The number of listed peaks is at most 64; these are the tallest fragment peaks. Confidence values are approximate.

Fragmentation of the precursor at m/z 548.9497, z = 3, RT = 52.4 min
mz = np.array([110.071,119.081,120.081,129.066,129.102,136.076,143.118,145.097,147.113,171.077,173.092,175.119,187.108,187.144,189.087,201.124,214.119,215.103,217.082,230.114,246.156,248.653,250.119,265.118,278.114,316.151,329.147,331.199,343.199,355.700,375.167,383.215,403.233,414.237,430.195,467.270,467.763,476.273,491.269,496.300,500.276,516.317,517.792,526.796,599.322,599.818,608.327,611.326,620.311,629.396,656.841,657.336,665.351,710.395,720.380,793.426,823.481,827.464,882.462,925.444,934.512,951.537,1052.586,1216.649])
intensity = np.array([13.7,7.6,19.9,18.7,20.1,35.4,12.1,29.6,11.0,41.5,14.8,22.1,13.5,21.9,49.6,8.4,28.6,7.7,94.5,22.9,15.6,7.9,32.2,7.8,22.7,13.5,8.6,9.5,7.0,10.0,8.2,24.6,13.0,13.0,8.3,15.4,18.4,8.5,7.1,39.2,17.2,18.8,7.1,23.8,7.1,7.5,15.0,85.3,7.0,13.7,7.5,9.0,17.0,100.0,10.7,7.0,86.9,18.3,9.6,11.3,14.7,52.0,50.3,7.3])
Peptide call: TDVNYTQLVDLHAR
Certainty: 99%
Modified residues: none
Molecular formula: C71H113N21O24
Precursor error: +0.3 ppm
Intensity explained: 73%
Backbone bonds with an ion: 12 of 13
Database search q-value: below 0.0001
Order not shown by the fragments: T1-D2
Fragment assignments:
immonium H	110.07
immonium Y	136.08
y1	175.12
int(DV-CO)	187.11
a2	189.09
int(VN)	214.12
int(DV)	215.10
b2	217.08
int(TQ)	230.11
y2	246.16
y4^2+	248.65
int(NY-CO)	250.12
int(YT)	265.12
int(NY)	278.11
b3	316.15
int(DVN)	329.15
int(TQL)	343.20
y6^2+	355.70
y3	383.22
y7-H2O^2+	403.23
b4	430.20
y8-H2O^2+	467.27
y8-NH3^2+	467.76
y8^2+	476.27
y4	496.30
y9-H2O^2+	517.79
y9^2+	526.80
y10-H2O^2+	599.32
y10-NH3^2+	599.82
y10^2+	608.33
y5	611.33
y11-NH3^2+	656.84
y11^2+	665.35
y6	710.40
y7	823.48
y8-NH3	934.51
y8	951.54
y9	1052.59

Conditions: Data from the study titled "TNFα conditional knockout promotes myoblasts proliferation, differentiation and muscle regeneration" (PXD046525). The analysed material came from Mus musculus. Sample conditions: material: primary myoblasts; genotype: floxed control (Tnf flox); time: 2 days differentiation; extract: cytoplasmic protein fraction. The peptides come from proteins digested with trypsin. For these measurements the instrument was Orbitrap Exploris 480 and fragmentation was done by HCD.